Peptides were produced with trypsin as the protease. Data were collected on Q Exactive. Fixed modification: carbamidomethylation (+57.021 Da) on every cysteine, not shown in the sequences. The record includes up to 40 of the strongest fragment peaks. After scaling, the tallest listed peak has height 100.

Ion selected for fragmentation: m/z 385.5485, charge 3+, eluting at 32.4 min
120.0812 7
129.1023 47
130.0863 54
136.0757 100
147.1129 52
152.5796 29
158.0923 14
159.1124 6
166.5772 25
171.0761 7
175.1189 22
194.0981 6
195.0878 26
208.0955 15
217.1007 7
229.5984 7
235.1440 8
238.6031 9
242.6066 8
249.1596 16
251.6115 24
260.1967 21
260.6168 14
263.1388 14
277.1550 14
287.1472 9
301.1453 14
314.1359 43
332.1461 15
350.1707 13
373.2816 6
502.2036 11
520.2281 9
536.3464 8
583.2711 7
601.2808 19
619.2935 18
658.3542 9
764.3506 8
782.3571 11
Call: HGHTSVYLIK [0.99]
Formula: C53H83N15O14
Matched intensity: 80%
Bond coverage: 8 of 9
Precursor neutral mass: 1153.624 Da
Order not shown by the fragments: H1-G2
Peak labels: 136.08 is Imm-Y | 130.09 is y1-NH3 | 147.11 is y1 | 129.10 is y1-H2O | 314.14 is b3-H2O | 195.09 is b2 | 166.58 is b3++ | 251.61 is b5-H2O++ | 260.20 is y2 | 601.28 is b6-H2O | 619.29 is b6 | 249.16 is int. YL-CO | 208.10 is b4-H2O++ | 332.15 is b3 | 277.16 is int. YL | 301.15 is b6-H2O++ | 260.62 is b5++ | 263.14 is int. VY | 350.17 is int. SVY | 782.36 is b7 | 520.23 is b5 | 764.35 is b7-H2O | 235.14 is int. VY-CO | 536.35 is y4 | 217.10 is b4++ | 373.28 is y3